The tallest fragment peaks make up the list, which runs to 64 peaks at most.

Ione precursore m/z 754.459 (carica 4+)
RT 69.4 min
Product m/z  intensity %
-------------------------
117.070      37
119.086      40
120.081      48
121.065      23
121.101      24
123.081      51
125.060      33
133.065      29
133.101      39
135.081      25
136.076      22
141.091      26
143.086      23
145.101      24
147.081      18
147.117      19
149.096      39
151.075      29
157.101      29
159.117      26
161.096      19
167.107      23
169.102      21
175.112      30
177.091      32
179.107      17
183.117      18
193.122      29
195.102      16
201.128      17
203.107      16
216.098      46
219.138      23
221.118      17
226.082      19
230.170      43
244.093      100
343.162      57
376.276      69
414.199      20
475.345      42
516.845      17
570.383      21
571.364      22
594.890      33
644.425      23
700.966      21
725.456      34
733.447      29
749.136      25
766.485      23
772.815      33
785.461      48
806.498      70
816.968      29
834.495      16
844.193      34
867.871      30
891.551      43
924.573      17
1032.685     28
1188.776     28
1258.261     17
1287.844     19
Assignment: NEVAALTAAGK[+229.1629]EVMIVGVGEK[+229.1629]IK[+229.1629]
Estimated confidence: 99%
Alternative assignments: none in contention
Modified residues: a TMT 6/10/11-plex tag on K11, a TMT 6/10/11-plex tag on K21 and a TMT 6/10/11-plex tag on K23
Backbone bonds with an ion: 14 of 22
Measured neutral mass: 3013.807 Da
Residues whose order the peaks leave open: N1-E2, G10-V13, G17-V18, G19-I22
Explained peaks: 244.09 b2 | 806.50 y17^3+ | 376.28 y1 | 343.16 b3 | 216.10 a2 | 230.17 intact tag | 891.55 y20^3+ | 844.19 y18^3+ | 725.46 y14^3+ | 594.89 y7^2+ | 772.82 y16^3+ | 867.87 y19^3+ | 1188.78 y7 | 1032.69 y5 | 749.14 y15^3+ | 644.43 y8^2+ | 766.49 y10^2+ | 700.97 y9^2+ | 414.20 b4 | 1287.84 y8 | 226.08 b2-18 | 924.57 y21^3+ | 516.85 y5^2+

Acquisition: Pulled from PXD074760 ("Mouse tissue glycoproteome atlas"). Sample species: Mus musculus. Experimental condition: strain: C57BL/6N; material: small intestine; extract: glycopeptide enriched (ZIC-HILIC); sex: 5 male and 5 female mice plus pooled reference in one TMT set. Digested with trypsin. Data were collected with HCD fragmentation on Orbitrap Exploris 240.